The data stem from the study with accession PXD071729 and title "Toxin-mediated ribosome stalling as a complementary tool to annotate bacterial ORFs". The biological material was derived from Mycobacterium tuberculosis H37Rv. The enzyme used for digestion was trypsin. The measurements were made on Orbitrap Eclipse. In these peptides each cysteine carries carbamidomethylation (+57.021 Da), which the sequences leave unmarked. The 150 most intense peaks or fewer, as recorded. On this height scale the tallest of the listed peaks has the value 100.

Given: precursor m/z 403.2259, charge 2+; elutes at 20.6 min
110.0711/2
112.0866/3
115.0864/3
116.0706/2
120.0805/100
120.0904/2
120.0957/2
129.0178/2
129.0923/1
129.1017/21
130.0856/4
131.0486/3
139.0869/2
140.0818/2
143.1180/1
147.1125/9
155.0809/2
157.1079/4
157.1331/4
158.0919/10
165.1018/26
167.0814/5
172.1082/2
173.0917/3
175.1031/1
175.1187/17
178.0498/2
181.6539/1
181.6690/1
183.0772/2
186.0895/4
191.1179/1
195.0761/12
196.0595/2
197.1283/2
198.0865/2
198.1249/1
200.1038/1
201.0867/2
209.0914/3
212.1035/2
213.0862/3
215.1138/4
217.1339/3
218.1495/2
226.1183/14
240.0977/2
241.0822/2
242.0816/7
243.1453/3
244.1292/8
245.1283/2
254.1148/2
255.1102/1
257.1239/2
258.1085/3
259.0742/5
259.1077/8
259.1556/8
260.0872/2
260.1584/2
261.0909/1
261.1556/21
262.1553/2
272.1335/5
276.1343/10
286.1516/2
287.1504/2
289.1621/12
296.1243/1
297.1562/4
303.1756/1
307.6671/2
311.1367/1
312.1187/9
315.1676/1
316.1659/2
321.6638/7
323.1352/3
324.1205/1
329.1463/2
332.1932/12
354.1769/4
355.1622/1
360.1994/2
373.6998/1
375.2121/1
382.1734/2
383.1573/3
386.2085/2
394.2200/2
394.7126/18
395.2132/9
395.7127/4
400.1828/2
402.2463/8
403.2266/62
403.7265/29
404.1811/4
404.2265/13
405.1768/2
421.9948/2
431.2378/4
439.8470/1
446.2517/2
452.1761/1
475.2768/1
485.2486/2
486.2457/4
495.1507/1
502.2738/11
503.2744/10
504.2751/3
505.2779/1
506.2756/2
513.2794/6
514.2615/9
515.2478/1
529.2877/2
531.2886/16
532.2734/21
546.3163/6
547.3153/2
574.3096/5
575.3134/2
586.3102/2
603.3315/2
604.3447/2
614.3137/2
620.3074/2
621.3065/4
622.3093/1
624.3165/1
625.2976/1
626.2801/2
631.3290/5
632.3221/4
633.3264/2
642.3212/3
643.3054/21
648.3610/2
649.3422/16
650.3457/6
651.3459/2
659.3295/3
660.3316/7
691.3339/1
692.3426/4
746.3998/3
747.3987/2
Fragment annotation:
  120.0805 imm F
  403.2266 precursor 2+
  403.7265 precursor 2+ iso1
  394.7126 precursor-NH3 2+
  175.1187 y1
  649.3422 y7
  404.2265 precursor 2+ iso2
  502.2738 y6
  158.0919 y1-NH3
  395.2132 precursor-NH3 2+ iso1
  650.3457 y7 iso1
  546.3163 a6
  631.3290 b7
  574.3096 b6
  215.1138 y2-NH3
  395.7127 precursor-NH3 2+ iso2
  186.0895 int(GAG)
  157.1079 y1-H2O
  431.2378 y5
  632.3221 y7-NH3
  486.2457 b5-NH3
  112.0866 imm R-NH3
  287.1504 b2-NH3
  286.1516 y3-NH3
  651.3459 y7 iso2
  394.2200 precursor-H2O 2+
  446.2517 b4
  360.1994 y4
  257.1239 int(AGAG)
  547.3153 a6 iso1
  633.3264 y7-NH3 iso1
  316.1659 b7 2+
  575.3134 b6 iso1
  485.2486 y6-NH3
  200.1038 int(AAG)
  375.2121 b3
  303.1756 y3
Interpretation: RFAAGAGR (prob. 0.99)
Mods: none; Chemical formula: C34H56N14O9; Mass error: +2.2 ppm; Bonds covered: 7 of 7; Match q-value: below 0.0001; From protein: Probable enoyl-CoA hydratase EchA5 (Enoyl hydrase) (Unsaturated acyl-CoA hydratase) (Crotonase) (echA5, I6Y4E8); Residues: 242-249
Probably mixed in: FQEAANK (2+, m/z 404.20): y1 147.1125, y2 261.1556, b2 276.1343, y3 332.1932, b3 405.1768, y5 532.2734, y6 660.3316